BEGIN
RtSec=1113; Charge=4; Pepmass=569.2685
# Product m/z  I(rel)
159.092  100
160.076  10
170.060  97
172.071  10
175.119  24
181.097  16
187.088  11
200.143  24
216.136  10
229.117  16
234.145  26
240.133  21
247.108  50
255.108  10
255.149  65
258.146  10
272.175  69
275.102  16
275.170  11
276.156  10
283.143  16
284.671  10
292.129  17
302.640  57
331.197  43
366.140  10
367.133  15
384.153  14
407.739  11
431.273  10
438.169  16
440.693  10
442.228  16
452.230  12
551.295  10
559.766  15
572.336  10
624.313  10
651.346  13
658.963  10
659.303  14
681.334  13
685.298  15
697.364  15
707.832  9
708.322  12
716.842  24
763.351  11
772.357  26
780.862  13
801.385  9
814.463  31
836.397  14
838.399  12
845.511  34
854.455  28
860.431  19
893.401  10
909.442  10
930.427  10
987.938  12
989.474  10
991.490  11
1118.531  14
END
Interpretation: WLDGNQQADKEEYEHRQK 99%
Modifications: none; Formula: C97H144N30O34; Theoretical neutral mass: 2273.0461 Da; Share of listed intensity explained: 37%; Cleavages seen: 12 of 17
Annotated peaks: 159.092 [imm W]; 216.136 [y3++]; 258.146 [y2-NH3]; 272.175 [a2]; 275.170 [y2]; 276.156 [y4-NH3++]; 284.671 [y4++]; 431.273 [y3]; 551.295 [y4-NH3]; 559.766 [y8++]; 658.963 [y16+++]; 659.303 [y16+++ isotope]; 681.334 [y10++]; 697.364 [y5]; 707.832 [y11-H2O++]; 708.322 [y11-NH3++]; 716.842 [y11++]; 772.357 [y12-NH3++]; 780.862 [y12++]; 836.397 [y13-NH3++]; 860.431 [y6]; 893.401 [y14-NH3++]; 930.427 [y15++]; 987.938 [y16++]; 989.474 [y7]; 1118.531 [y8]

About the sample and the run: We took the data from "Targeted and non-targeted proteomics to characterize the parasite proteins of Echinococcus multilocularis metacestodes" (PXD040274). The sample originates from Echinococcus multilocularis. The proteins were cleaved with trypsin. The data were collected using HCD fragmentation.